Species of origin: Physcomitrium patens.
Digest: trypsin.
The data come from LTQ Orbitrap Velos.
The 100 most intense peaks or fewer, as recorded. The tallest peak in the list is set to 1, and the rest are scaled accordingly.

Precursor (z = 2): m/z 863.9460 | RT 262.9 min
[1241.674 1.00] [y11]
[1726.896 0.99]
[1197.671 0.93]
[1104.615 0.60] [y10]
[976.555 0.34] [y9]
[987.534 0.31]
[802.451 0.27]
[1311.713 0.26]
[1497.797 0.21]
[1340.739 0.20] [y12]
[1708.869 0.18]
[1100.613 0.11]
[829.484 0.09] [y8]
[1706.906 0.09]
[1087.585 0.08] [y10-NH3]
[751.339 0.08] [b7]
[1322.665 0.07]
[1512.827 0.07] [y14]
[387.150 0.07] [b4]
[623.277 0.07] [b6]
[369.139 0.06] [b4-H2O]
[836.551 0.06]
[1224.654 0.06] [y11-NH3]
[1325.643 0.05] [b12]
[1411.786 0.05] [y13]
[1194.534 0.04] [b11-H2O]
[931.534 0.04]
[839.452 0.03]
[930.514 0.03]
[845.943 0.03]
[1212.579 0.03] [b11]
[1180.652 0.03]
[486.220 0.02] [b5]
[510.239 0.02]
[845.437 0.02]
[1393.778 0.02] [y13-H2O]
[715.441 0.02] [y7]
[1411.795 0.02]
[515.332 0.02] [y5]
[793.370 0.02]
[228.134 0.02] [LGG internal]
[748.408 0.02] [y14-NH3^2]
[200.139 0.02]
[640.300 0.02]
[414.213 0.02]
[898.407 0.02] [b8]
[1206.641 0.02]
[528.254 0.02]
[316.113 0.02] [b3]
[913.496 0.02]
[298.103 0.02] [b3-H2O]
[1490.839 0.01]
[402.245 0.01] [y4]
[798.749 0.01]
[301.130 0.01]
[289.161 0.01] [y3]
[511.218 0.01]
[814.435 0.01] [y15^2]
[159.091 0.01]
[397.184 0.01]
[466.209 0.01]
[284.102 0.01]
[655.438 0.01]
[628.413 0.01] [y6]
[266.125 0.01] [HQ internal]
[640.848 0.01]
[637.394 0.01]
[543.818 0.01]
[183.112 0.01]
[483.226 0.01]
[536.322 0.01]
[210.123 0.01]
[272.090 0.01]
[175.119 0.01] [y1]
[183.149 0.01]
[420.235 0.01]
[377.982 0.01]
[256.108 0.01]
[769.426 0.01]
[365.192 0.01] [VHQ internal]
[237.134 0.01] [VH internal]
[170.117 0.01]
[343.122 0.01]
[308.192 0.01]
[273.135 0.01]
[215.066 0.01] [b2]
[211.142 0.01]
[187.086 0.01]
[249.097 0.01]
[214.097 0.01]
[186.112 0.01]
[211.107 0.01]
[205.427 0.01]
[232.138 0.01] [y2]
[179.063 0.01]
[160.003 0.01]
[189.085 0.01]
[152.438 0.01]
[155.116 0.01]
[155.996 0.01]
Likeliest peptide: [Acetyl]-GDTAVHQFNSILLGGR
How sure: 99%
Mods: acetylation on the N-terminus
Precursor mass error: -1.4 ppm
Matched intensity: 44%
Cleavages seen: 15 of 15
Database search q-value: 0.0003
Neutral mass: 1725.877 Da
Residues whose order the peaks leave open: none